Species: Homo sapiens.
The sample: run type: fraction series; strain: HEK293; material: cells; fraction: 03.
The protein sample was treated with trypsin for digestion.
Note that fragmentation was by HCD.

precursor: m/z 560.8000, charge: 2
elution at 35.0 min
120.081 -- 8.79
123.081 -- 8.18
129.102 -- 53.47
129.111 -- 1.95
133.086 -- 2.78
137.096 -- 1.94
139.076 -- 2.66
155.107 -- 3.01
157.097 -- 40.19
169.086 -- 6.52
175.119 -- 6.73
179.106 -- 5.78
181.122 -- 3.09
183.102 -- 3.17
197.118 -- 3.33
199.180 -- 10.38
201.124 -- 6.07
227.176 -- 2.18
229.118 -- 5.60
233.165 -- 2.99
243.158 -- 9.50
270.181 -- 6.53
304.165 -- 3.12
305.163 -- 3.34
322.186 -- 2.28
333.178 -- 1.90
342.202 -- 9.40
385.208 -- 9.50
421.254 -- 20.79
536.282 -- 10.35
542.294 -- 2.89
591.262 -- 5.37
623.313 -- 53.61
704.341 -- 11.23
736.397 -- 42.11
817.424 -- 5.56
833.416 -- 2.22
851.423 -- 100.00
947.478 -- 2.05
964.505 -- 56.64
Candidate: (carb)-IIDISDVFR
Reliability: 99%
PTMs: carbamylation on the N-terminus
Formula: C50H81N13O16
Theoretical neutral mass: 1119.5924 Da
Error: -6.2 ppm
Intensity explained: 82%
Bonds covered: 8 of 8
Protein: Aspartate--tRNA ligase, mitochondrial (DARS2, Q6PI48)
Location: 341-349
Taxon: Homo sapiens
Neutral mass: 1119.585 Da
Ions assigned:
120.081 -- 8.79 (imm. F)
123.081 -- 8.18 (n/a)
129.102 -- 53.47 (a1)
129.111 -- 1.95 (n/a)
133.086 -- 2.78 (n/a)
137.096 -- 1.94 (n/a)
139.076 -- 2.66 (n/a)
155.107 -- 3.01 (n/a)
157.097 -- 40.19 (b1)
169.086 -- 6.52 (n/a)
175.119 -- 6.73 (y1)
179.106 -- 5.78 (n/a)
181.122 -- 3.09 (n/a)
183.102 -- 3.17 (n/a)
197.118 -- 3.33 (n/a)
199.180 -- 10.38 (n/a)
201.124 -- 6.07 (int. IS)
227.176 -- 2.18 (n/a)
229.118 -- 5.60 (int. ID)
233.165 -- 2.99 (n/a)
243.158 -- 9.50 (n/a)
270.181 -- 6.53 (b2)
304.165 -- 3.12 (n/a)
305.163 -- 3.34 (y2-17)
322.186 -- 2.28 (y2)
333.178 -- 1.90 (n/a)
342.202 -- 9.40 (int. IDI)
385.208 -- 9.50 (b3)
421.254 -- 20.79 (y3)
536.282 -- 10.35 (y4)
542.294 -- 2.89 (n/a)
591.262 -- 5.37 (n/a)
623.313 -- 53.61 (y5)
704.341 -- 11.23 (n/a)
736.397 -- 42.11 (y6)
817.424 -- 5.56 (n/a)
833.416 -- 2.22 (y7-18)
851.423 -- 100.00 (y7)
947.478 -- 2.05 (y8-17)
964.505 -- 56.64 (y8)